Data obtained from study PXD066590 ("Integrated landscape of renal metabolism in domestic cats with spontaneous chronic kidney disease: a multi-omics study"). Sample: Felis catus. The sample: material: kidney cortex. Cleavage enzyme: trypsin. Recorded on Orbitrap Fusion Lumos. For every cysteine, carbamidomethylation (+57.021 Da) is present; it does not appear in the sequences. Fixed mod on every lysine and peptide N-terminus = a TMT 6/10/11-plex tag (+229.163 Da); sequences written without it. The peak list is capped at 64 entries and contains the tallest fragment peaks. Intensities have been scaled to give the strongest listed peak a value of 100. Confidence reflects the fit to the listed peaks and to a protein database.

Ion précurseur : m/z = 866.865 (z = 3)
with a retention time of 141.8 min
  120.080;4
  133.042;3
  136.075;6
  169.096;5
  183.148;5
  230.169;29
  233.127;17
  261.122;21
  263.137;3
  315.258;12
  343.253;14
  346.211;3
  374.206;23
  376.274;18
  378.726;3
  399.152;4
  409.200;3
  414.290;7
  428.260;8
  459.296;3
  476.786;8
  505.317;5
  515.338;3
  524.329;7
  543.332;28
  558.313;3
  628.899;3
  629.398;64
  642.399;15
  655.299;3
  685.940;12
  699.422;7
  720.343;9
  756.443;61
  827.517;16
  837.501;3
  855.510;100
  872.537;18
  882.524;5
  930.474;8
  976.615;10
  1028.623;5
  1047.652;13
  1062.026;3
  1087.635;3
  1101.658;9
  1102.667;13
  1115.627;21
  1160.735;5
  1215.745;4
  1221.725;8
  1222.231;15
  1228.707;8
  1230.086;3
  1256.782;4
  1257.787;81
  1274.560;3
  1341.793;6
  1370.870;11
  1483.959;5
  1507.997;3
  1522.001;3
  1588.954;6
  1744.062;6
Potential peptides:
1. IAEVGGVPYLLPLANKEK [very high]
Elemental formula: C113[13C]12H207N24[15N]3O31
Theoretical neutral mass: 2597.5765 Da
Share of listed intensity explained: 81%
Protein match: Chromosome 11 open reading frame 54 (CD1H11orf54, A0ABI7XIT2)
Position in protein: 42-59
Residues the ladder does not order: P8-Y9, N15-K16
Fragment annotation: 376.274 = y1+; 505.317 = y2+; 976.615 = y4+; 1047.652 = y5+; 524.329 = y5++; 1160.735 = y6+; 1257.787 = y7+; 629.398 = y7++; 1370.870 = y8+; 685.940 = y8++; 1483.959 = y9+; 1744.062 = y11+; 872.537 = y11++; 1028.623 = y15++; 343.253 = b1+; 414.290 = b2+; 543.332 = b3+; 642.399 = b4+; 699.422 = b5+; 756.443 = b6+; 855.510 = b7+; 1115.627 = b9+; 1228.707 = b10+; 1341.793 = b11+; 837.501 = b7-H2O+; 315.258 = a1+; 515.338 = a3+; 827.517 = a7+; 1087.635 = a9+; 233.127 = int PY-CO; 261.122 = int PY; 374.206 = int PYL; 882.524 = int PLANKE; 136.075 = imm. Y; 230.169 = cleaved tag